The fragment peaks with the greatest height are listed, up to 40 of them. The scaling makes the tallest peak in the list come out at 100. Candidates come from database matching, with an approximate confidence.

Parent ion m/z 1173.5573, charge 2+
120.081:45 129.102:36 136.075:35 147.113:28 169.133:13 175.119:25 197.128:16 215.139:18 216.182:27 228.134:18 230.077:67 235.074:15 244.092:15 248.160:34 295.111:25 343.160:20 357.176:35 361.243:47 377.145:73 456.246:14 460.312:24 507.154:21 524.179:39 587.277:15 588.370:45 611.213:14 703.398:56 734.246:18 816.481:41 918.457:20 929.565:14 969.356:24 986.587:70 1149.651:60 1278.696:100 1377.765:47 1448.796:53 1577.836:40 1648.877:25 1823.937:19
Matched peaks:
immonium F 120.081
y1-H2O 129.102
immonium Y 136.075
y1 147.113
internal LT-H2O 197.128
internal LT 215.139
internal QV 228.134
b2 230.077
internal M[+15.9949]S 235.074
internal DQ 244.092
y2 248.160
internal FM[+15.9949] 295.111
internal DQV 343.160
internal IDQ 357.176
y3 361.243
b3 377.145
internal IDQV 456.246
y4 460.312
b4-NH3 507.154
b4 524.179
y5 588.370
b5 611.213
y6 703.398
y7 816.481
y8 929.565
b9 969.356
y9 986.587
y10 1149.651
y11 1278.696
y12 1377.765
y13 1448.796
y14 1577.836
y15 1648.877
Shortlist:
- DNFM[+15.9949]SSAEAVEYGLIDQVLTK, almost certain
Molecular formula: C102H160N24O37S
Backbone bonds with an ion: 19 of 20
Precursor neutral mass: 2345.100 Da

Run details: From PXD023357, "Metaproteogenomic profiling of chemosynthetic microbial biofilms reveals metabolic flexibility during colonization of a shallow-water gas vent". The sample: organism: microbial mat metagenome (Epsilon- and Gammaproteobacteria); material: filamentous microbial biofilm; setting: shallow-water marine gas vent, about 3 m depth; extract: total protein, Laemmli buffer and urea, in-gel trypsin digest; method: label-free nanoLC-MS/MS, C18, Q Exactive HF, data-dependent acquisition. Cleavage enzyme: trypsin.